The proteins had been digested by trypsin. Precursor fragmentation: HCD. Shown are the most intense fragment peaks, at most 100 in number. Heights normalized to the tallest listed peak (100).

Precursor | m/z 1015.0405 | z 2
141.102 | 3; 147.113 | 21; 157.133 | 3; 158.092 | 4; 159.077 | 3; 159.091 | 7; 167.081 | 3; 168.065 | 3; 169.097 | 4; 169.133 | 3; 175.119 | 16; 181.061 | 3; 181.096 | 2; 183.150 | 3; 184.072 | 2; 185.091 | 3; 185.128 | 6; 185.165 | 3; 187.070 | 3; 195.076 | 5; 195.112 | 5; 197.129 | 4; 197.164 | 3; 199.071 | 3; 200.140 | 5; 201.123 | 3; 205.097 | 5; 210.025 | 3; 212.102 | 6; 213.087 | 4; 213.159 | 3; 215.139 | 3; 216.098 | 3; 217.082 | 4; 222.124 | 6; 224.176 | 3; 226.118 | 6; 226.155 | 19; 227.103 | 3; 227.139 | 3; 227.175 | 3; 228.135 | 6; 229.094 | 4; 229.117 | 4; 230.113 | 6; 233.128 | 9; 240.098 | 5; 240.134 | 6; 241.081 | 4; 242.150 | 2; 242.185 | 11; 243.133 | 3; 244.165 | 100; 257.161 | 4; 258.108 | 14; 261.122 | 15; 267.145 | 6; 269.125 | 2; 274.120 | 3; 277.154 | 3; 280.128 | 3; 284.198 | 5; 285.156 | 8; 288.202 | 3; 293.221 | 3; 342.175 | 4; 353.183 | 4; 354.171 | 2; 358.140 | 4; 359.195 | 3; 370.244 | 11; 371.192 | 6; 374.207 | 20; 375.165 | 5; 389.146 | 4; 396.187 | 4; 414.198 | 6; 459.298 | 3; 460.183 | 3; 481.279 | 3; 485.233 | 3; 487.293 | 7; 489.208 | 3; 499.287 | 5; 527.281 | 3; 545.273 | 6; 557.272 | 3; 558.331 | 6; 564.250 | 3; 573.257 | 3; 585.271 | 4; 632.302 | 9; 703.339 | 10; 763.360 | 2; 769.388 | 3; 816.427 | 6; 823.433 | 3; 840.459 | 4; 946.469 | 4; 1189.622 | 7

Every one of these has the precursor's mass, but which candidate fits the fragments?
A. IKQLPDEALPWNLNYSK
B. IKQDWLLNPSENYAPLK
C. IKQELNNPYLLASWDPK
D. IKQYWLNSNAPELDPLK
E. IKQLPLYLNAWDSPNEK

C

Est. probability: 99%
Marked peaks:
- y1, 147.11
- y2, 244.17
- y3, 359.20
- y4, 545.27
- y5, 632.30
- y6, 703.34
- y7, 816.43
- y10, 1189.62
- b2, 242.19
- b3, 370.24
- b4, 499.29
- b7, 840.46
- y2-18, 226.16
- y2-17, 227.14
- b2-18, 224.18
- b4-18, 481.28
- b7-17, 823.43
- int. LNN, 342.18
- int. QEL-18, 353.18
- int. QEL, 371.19
- int. PYL, 374.21
- int. NPY, 375.17
- int. SWD, 389.15
- int. ASWD, 460.18
- int. QELN, 485.23
- int. PYLL, 487.29
- int. NNPY, 489.21
- int. PYLLA, 558.33
- Imm-W, 159.09